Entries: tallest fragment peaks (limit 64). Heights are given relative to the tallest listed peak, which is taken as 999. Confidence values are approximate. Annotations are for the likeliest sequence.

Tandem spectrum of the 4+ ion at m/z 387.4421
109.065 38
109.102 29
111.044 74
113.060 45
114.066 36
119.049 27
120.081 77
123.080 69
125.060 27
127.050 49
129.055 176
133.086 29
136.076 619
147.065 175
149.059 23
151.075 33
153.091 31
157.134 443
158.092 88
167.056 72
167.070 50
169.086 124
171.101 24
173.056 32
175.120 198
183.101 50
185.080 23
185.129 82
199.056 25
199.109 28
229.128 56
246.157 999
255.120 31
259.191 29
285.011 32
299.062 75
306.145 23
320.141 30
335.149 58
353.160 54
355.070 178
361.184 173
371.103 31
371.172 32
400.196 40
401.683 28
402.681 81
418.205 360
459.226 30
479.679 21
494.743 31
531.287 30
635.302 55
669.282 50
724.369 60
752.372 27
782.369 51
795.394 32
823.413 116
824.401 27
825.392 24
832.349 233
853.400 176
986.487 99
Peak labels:
mz,ion
120.081,imm F
136.076,imm Y
157.134,a2
158.092,y1-17
173.056,GD internal
175.120,y1
185.129,b2
229.128,y2-17
246.157,y2
306.145,SFA internal
361.184,y3
400.196,y4-18
418.205,y4
531.287,y5
635.302,b6
669.282,PE[Cation:Al]LSFA internal
782.369,b7
853.400,b8
Peptide call: ALPELSFAYLGDAR, carrying an aluminium ion in place of three protons (+23.958 Da) at an undetermined site
Reliability: probable, 90%
From protein: Ornithine carbamoyltransferase (argF, A0A7H8UAH2) | Protein's organism: Enterobacter cloacae | Measured neutral mass: 1545.739 Da

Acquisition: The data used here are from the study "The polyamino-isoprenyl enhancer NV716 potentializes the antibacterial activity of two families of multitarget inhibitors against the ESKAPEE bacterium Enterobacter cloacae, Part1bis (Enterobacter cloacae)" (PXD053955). This sample is of Enterobacter cloacae origin. Recorded for this sample: strain: ATCC 23355; material: cell lysate; extract: streptavidin enrichment of click-labelled proteins. The protease used was trypsin. Spectrometer: Q Exactive Plus. Peaks come from MaxQuant's processed lists, in which most multiply charged fragments are given as 1+.